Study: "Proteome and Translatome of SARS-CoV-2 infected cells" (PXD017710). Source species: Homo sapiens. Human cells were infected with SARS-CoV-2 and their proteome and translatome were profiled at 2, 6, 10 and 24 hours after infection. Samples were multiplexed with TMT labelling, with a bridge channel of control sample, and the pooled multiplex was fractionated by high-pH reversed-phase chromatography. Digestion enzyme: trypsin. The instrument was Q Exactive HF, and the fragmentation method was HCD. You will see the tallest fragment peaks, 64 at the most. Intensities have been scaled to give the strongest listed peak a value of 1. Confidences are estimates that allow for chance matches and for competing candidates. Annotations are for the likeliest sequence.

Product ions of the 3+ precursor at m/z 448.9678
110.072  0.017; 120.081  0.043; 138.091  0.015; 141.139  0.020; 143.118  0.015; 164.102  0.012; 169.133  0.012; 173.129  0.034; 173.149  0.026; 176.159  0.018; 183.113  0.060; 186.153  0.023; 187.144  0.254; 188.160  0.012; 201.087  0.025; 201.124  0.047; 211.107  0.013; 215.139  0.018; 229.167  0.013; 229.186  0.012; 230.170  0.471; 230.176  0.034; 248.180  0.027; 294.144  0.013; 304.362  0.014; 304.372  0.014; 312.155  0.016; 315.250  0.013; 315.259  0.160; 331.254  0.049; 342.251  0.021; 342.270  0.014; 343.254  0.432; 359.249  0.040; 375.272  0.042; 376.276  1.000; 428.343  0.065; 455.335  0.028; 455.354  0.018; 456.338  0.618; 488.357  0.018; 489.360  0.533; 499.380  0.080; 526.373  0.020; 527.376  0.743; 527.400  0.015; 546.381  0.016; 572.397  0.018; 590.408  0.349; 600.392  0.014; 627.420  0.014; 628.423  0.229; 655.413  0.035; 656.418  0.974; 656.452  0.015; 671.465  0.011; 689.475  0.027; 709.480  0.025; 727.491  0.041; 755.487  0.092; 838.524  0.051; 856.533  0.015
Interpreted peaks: 376.276 -> y1 +K[TMT6plex], 489.360 -> y2 +L, 590.408 -> y3 +T, 689.475 -> y4 +V, 343.254 -> b1 +[TMT6plex]-L, 456.338 -> b2 +L, 527.376 -> b3 +A, 656.418 -> b4 +E, 755.487 -> b5 +V, 856.533 -> b6 +T, 359.249 -> y1-NH3, 572.397 -> y3-H2O, 671.465 -> y4-H2O, 838.524 -> b6-H2O, 315.259 -> a1, 428.343 -> a2, 499.380 -> a3, 628.423 -> a4, 727.491 -> a5, 173.129 -> int(VT-CO), 183.113 -> int(VT-H2O), 187.144 -> int(TL-CO), 201.087 -> int(AE), 201.124 -> int(VT), 215.139 -> int(TL), 230.170 -> whole tag
Leading candidate: [TMT6plex]-LLAEVTLK[TMT6plex]
Match confidence: 99%
Other possibilities: nothing close
Modifications: a TMT 6/10/11-plex tag on the N-terminus and a TMT 6/10/11-plex tag on K8
Monoisotopic mass: 1343.8794 Da
Precursor mass error: +1.6 ppm
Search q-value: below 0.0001
Source protein: Phenylalanine--tRNA ligase alpha subunit (FARSA, Q9Y285)
Residues: 164-171
Species: Homo sapiens
Order not shown by the fragments: none